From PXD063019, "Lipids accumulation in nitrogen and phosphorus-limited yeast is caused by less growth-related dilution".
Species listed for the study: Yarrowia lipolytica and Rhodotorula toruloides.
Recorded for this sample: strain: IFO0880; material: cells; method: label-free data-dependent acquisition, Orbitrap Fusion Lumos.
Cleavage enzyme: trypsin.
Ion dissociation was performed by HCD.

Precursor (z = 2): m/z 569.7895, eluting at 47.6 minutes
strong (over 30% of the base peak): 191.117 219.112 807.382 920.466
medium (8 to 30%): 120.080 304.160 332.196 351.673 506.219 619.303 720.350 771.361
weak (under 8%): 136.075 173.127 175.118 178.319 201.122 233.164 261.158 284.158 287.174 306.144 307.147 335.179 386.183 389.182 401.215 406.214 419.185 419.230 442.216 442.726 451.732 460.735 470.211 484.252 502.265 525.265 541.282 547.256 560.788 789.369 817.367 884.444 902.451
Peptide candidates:
1. AFISTISDER (confidence 99%)
Modifications: none
Monoisotopic mass: 1137.5666 Da
Error: -1.9 ppm
Bonds covered: 8 of 9
Ions assigned:
* 175.118 = y1
* 304.160 = y2
* 419.185 = y3
* 506.219 = y4
* 619.303 = y5
* 720.350 = y6
* 807.382 = y7
* 920.466 = y8
* 460.735 = y8 2+
* 219.112 = b2
* 332.196 = b3
* 419.230 = b4
* 351.673 = y6-H2O 2+
* 789.369 = y7-H2O
* 902.451 = y8-H2O
* 451.732 = y8-H2O 2+
* 525.265 = y9-H2O 2+
* 401.215 = b4-H2O
* 502.265 = b5-H2O
* 191.117 = a2
* 560.788 = prec-H2O 2+
* 173.127 = internal-IS-CO
* 201.122 = internal-IS
* 233.164 = internal-FI-CO
* 261.158 = internal-FI
* 120.080 = Imm-F